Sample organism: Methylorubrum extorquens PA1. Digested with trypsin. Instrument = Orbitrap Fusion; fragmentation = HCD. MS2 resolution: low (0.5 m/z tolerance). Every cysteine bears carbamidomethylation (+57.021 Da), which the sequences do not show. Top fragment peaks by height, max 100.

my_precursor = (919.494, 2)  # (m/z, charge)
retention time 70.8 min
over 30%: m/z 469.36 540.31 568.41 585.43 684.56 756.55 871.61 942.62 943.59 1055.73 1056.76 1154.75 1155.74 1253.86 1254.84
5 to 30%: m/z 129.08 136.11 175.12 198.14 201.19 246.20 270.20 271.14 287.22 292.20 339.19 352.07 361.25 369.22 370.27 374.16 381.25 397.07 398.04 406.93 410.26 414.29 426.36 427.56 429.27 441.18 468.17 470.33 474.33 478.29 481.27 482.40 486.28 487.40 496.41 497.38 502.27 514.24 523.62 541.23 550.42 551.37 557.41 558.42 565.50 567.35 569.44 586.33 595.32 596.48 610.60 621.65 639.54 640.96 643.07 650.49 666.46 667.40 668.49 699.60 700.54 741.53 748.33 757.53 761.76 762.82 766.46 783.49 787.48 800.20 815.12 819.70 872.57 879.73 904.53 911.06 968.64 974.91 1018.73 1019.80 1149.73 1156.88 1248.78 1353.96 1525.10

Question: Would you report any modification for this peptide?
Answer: No.

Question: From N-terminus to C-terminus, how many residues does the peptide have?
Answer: The peptide has 19 residues.

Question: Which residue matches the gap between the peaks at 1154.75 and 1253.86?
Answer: The gap is 99.11, which matches valine (V), residue mass 99.07.

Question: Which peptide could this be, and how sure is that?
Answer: ASGVGNVVVLADGPDLQAR 0.99

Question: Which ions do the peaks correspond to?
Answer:
175.12 y_1
246.20 y_2
487.40 y_4
699.60 y_6
756.55 y_7
871.61 y_8
942.62 y_9
1055.73 y_10
1154.75 y_11
1253.86 y_12
486.28 b_6
585.43 b_7
684.56 b_8
783.49 b_9
198.14 b_3-H2O
567.35 b_7-H2O
568.41 b_7-NH3
666.46 b_8-H2O
879.73 b_10-NH3
287.22 a_4
557.41 a_7
469.36 b_6-NH3 or y_4-H2O
569.44 b_7-NH3 isotope
586.33 b_7 isotope
757.53 y_7 isotope
872.57 y_8 isotope
943.59 y_9 isotope
1155.74 y_11 isotope

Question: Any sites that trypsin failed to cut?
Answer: Missed sites: 0.

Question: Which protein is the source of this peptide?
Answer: ANTAR domain-containing protein (BK022_01320, A0A1S1PAY7), residues 27 to 45.